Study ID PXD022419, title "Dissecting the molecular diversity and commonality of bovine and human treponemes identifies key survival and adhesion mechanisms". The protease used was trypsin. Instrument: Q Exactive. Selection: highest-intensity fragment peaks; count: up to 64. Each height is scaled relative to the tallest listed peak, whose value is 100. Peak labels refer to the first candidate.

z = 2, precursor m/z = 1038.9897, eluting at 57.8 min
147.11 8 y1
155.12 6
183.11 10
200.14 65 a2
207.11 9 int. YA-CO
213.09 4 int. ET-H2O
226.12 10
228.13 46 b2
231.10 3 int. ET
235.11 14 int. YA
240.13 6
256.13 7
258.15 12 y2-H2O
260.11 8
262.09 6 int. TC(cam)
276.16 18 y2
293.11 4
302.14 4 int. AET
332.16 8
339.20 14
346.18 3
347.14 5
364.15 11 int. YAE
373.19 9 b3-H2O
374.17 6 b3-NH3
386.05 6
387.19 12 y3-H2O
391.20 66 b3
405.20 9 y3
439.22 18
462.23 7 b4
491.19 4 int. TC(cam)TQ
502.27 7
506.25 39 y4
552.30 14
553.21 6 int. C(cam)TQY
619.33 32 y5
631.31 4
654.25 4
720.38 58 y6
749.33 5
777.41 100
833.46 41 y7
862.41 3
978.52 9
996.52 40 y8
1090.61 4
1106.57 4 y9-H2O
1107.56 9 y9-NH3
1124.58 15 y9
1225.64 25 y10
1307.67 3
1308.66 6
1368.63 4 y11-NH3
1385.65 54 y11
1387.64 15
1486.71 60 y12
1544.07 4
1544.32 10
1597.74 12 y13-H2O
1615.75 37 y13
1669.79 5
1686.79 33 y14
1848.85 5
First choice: NLYAETC(cam)TQYLTLTEEK [99%]
Modified residues: carbamidomethylation on C7
Formula: C90H141N21O33S
Precursor mass error: -3.5 ppm
Share of listed intensity explained: 72%
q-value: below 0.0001
Order not fixed by the main ion series: N1-L2
Probable second peptide in the scan: VC(cam)SYEEGC(cam)LSIPQIYEK, charge 2, m/z 1037.97; its peaks: b2 260.11, b3 347.14, y3 439.22, y4 552.30, y6 777.41, y9 1090.61, y11 1307.67